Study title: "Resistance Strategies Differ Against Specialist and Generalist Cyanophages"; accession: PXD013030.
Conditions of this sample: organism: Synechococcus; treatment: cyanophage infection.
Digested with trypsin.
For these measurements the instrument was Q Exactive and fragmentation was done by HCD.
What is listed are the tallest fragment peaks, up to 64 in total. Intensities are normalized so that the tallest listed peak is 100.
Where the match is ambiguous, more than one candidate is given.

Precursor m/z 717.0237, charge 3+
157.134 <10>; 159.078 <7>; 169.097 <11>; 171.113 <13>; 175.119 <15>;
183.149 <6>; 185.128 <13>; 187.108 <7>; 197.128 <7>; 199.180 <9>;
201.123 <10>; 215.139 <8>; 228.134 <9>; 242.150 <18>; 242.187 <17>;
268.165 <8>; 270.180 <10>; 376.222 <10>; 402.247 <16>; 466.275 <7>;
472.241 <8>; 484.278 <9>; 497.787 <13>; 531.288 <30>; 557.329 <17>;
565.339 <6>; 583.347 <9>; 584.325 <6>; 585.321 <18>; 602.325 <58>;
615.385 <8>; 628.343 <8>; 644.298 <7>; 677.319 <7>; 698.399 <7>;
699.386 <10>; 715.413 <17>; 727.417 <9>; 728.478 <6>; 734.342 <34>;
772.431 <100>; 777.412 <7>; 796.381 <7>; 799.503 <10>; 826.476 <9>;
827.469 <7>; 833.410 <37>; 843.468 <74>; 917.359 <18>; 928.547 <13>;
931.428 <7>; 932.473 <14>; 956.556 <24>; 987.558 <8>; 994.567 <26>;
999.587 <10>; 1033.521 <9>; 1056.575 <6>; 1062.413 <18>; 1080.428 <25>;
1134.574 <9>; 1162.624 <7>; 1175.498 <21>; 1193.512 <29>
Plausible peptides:
* VAGGTGPM(+15.99)DDYLIAGLAEINR (prob. 0.90)
* VAGGTGP(+15.99)MDDYLIAGLAEINR (prob. 0.05)
These differ only in where the modification sits.
PTMs: oxidation on M8
Formula: C92H149N25O32S
Theoretical neutral mass: 2148.0521 Da
Matched intensity: 52%
Bonds covered: 12 of 20
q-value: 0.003
Observed mass: 2148.049 Da
Stretches of unproven order: V1-A2, G4-D10, I19-N20
Ions assigned for the leading candidate:
157.134 <10> = int IA-CO; 159.078 <7> = int GT; 169.097 <11> = unassigned; 171.113 <13> = b2; 175.119 <15> = y1;
183.149 <6> = unassigned; 185.128 <13> = int IA; 187.108 <7> = unassigned; 197.128 <7> = unassigned; 199.180 <9> = unassigned;
201.123 <10> = unassigned; 215.139 <8> = unassigned; 228.134 <9> = b3; 242.150 <18> = int IAG; 242.187 <17> = unassigned;
268.165 <8> = unassigned; 270.180 <10> = unassigned; 376.222 <10> = unassigned; 402.247 <16> = y3; 466.275 <7> = unassigned;
472.241 <8> = unassigned; 484.278 <9> = unassigned; 497.787 <13> = unassigned; 531.288 <30> = y4; 557.329 <17> = unassigned;
565.339 <6> = unassigned; 583.347 <9> = unassigned; 584.325 <6> = unassigned; 585.321 <18> = unassigned; 602.325 <58> = y5;
615.385 <8> = unassigned; 628.343 <8> = unassigned; 644.298 <7> = unassigned; 677.319 <7> = unassigned; 698.399 <7> = unassigned;
699.386 <10> = unassigned; 715.413 <17> = y6; 727.417 <9> = unassigned; 728.478 <6> = unassigned; 734.342 <34> = unassigned;
772.431 <100> = y7; 777.412 <7> = unassigned; 796.381 <7> = unassigned; 799.503 <10> = unassigned; 826.476 <9> = unassigned;
827.469 <7> = unassigned; 833.410 <37> = unassigned; 843.468 <74> = y8; 917.359 <18> = b10; 928.547 <13> = unassigned;
931.428 <7> = unassigned; 932.473 <14> = unassigned; 956.556 <24> = y9; 987.558 <8> = unassigned; 994.567 <26> = unassigned;
999.587 <10> = unassigned; 1033.521 <9> = unassigned; 1056.575 <6> = unassigned; 1062.413 <18> = b11-H2O; 1080.428 <25> = b11;
1134.574 <9> = unassigned; 1162.624 <7> = unassigned; 1175.498 <21> = b12-H2O; 1193.512 <29> = b12